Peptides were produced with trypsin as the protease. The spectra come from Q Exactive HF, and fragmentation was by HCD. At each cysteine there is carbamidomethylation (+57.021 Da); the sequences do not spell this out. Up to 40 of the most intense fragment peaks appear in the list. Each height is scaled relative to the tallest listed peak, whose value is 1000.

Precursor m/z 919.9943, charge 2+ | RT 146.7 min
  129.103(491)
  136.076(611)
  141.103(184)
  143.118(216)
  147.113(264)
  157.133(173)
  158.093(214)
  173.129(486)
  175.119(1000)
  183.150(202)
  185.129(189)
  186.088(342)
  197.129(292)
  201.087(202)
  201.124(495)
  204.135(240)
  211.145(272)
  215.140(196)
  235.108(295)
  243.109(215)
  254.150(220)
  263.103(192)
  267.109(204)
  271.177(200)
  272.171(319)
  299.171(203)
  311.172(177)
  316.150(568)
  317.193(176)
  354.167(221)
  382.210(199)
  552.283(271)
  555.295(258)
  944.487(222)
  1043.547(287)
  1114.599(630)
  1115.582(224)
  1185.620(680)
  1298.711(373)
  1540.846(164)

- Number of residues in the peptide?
  Residue count: 19.

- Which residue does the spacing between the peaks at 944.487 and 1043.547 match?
  Subtraction gives 99.060, which matches the residue mass of valine (V) (99.068).

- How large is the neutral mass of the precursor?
  It is 1837.974 Da, since (m/z − 1.00728) × 2 gives that value.

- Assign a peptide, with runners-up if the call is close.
  AGGLGGQLAAVQEELQAAR
Conf.: 99%
Other contenders: none found

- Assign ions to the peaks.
  175.119 is y1 | 317.193 is y3 | 944.487 is y8 | 1043.547 is y9 | 1185.620 is y11 | 1298.711 is y12 | 186.088 is b3 | 299.171 is b4 | 158.093 is a3 | 271.177 is a4 | 243.109 is internal GGQ